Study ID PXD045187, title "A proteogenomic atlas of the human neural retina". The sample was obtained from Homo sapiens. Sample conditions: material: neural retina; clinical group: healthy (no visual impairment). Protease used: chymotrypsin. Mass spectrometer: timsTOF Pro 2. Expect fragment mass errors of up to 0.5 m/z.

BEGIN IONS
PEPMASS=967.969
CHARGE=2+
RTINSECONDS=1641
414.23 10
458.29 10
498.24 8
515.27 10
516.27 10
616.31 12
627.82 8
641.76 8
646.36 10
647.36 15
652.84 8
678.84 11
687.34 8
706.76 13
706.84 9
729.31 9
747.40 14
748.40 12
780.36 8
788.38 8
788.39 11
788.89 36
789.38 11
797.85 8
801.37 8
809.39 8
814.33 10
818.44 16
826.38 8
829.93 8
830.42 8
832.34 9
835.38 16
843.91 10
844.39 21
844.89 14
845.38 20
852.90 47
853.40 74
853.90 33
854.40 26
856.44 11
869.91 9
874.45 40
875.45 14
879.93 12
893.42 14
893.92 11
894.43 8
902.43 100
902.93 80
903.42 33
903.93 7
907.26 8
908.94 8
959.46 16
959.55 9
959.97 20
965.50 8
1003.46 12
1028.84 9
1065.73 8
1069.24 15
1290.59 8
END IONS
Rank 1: EFQREAIENATTNAEVL - almost certain, 99%
Molecular formula: C82H131N23O31
Intensity explained: 28%
Cleavages seen: 9 of 16
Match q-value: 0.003
Measured neutral mass: 1933.923 Da
Assigned peaks:
902.43: b16^2
852.90: b15^2
874.45: b7
818.44: y8
875.45: b7 13C
747.40: y7
1003.46: b8
856.44: b7-H2O
646.36: y6
729.31: y7-H2O
801.37: y8-NH3
829.93: y15^2
788.38: b14^2